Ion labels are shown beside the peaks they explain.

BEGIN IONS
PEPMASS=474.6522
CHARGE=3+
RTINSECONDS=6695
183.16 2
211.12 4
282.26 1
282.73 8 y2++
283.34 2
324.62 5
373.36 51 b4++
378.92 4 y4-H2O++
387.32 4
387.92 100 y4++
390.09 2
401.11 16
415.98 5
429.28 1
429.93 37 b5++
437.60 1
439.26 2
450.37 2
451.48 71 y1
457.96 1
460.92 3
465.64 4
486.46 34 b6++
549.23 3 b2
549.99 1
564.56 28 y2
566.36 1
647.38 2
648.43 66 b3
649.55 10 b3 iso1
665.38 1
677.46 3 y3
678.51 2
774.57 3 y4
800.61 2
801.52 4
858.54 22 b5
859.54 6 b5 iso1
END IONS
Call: (+304.21)-LMVPLLK(+304.21) (confidence 99%)
Mods: a TMTpro tag on the N-terminus and a TMTpro tag on K7
Monoisotopic mass: 1420.9337 Da
Precursor error: +0.8 ppm
Backbone bonds with an ion: 5 of 6
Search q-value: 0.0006
From protein: Importin-5 (Ipo5, Q8BKC5)
Species: Mus musculus
Residues the ladder does not order: L1-M2

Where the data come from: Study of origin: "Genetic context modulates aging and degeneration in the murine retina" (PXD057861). Derived from Mus musculus. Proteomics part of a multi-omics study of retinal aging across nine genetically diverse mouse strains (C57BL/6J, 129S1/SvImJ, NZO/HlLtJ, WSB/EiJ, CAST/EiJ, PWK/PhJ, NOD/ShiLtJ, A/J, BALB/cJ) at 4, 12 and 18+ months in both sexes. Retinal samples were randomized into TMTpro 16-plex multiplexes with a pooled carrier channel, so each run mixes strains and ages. Proteolysis: trypsin. Fragmentation: CID; instrument: Orbitrap Eclipse. Fragment m/z values are accurate only to about 0.5.